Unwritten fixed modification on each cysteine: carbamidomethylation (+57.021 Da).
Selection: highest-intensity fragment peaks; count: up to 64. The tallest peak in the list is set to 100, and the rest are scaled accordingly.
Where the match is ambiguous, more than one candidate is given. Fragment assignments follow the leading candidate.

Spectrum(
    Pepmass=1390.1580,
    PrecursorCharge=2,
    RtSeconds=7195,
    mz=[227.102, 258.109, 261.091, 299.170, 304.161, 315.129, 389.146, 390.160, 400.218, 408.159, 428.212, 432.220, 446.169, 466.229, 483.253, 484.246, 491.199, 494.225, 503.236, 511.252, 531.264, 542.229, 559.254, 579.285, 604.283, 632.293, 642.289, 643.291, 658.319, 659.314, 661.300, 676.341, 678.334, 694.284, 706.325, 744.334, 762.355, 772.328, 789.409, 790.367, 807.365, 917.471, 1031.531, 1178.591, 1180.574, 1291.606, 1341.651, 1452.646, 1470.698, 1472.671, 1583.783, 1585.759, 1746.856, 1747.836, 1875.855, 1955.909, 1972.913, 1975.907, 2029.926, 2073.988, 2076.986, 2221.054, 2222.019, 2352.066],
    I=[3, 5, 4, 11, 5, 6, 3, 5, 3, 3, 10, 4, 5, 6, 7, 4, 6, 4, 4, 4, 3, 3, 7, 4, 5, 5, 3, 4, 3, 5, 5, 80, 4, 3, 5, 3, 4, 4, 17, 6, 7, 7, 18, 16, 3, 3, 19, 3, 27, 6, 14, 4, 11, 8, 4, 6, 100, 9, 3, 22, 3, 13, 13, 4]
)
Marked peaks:
1972.913: y15
676.341: y5
1470.698: y11
2073.988: y16
1341.651: y10
1031.531: y8
1178.591: y9
1583.783: y12
2221.054: y17
1746.856: y13
299.170: b3
428.212: b4
807.365: b7
917.471: y7
559.254: b5
1955.909: y15-NH3
315.129: internal GQE
659.314: y5-NH3
446.169: internal GQEM
304.161: y2
632.293: internal PEYIE
258.109: internal QE
706.325: b6
432.220: y3
1875.855: y14
2352.066: y18
579.285: y4
261.091: internal EM
658.319: y5-H2O
389.146: internal QEM
408.159: internal EMF
542.229: b5-NH3
227.102: internal PE
400.218: a4
1291.606: b11-H2O
Sequence: LGQEMFTPEYIEYFNQLPFQER
Posterior probability: 0.99
Modified residues: none | Formula: C129H183N29O38S | Calculated monoisotopic mass: 2778.3000 Da | Precursor error: +0.5 ppm | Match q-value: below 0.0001 | Neutral mass: 2778.301 Da

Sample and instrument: Species sampled: Bacillus atrophaeus ATCC 9372. Experimental condition: strain: ATCC 9372; material: spores; extract: SDS-PAGE single band, trypsin digest. Proteins were digested with trypsin. MS/MS acquired on Q Exactive HF.